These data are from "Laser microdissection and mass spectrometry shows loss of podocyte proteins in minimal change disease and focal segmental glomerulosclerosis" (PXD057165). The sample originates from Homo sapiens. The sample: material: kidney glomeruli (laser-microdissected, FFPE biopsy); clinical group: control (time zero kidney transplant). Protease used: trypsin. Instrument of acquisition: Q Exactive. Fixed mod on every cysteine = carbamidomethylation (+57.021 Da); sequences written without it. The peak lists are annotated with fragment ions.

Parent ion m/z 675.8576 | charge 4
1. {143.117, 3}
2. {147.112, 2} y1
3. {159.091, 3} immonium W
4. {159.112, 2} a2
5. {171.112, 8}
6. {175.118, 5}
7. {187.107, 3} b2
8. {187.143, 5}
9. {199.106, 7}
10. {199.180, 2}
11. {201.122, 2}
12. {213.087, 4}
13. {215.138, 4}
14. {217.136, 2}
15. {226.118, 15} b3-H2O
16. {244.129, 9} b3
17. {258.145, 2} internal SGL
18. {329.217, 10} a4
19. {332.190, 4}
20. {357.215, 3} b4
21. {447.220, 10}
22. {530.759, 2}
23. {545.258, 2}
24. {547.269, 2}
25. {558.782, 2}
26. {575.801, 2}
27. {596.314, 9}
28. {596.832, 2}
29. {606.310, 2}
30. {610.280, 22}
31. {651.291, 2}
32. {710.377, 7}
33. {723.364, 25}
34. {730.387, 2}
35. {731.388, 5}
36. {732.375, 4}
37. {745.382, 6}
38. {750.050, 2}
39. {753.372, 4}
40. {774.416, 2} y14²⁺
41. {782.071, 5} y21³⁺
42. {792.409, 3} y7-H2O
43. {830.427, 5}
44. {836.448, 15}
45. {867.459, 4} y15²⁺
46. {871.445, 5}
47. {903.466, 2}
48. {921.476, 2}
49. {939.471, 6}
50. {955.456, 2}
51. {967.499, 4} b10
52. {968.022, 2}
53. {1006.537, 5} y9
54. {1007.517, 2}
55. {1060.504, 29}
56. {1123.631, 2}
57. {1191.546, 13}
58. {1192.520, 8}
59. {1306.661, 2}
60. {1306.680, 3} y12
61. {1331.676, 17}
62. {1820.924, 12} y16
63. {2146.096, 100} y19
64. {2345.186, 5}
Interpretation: VSGLPTPDLSWQLDGKPVRPDSAHK
Estimated confidence: good, 90%
Modified residues: none
Error: -0.7 ppm
Matched intensity: 41%
Backbone bonds with an ion: 10 of 24
Source protein: Palladin (PALLD, Q8WX93)
Residues the ladder does not order: V1-S2, P5-T6, P7-L9, Q12-L13, D14-K16, P17-H24